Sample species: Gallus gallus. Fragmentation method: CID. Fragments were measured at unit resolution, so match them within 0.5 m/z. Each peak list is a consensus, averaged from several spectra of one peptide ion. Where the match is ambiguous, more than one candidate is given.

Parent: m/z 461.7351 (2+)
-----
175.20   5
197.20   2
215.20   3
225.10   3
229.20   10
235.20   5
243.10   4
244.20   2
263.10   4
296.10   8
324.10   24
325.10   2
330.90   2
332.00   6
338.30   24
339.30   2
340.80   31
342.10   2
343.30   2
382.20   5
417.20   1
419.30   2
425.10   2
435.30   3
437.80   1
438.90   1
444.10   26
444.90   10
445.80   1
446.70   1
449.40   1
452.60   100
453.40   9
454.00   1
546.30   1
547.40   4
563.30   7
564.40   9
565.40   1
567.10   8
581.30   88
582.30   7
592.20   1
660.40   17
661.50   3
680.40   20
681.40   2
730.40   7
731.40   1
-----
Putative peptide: ELVENYR - almost certain, 99%
Chemical formula: C40H63N11O14 | Cleavages seen: 4 of 6 | Source protein: Apolipoprotein B (APOB, P11682) | Protein positions: 239-245
Labelled peaks: 175.20 is y1, 215.20 is a2, 225.10 is b2-H2O, 243.10 is b2, 338.30 is y2, 340.80 is y5(2+), 435.30 is y3-NH3, 452.60 is prec-H2O(2+), 563.30 is y4-H2O, 564.40 is y4-NH3, 565.40 is y4-NH3 iso1, 581.30 is y4, 582.30 is y4 iso1, 680.40 is y5, 681.40 is y5 iso1, 730.40 is b6-H2O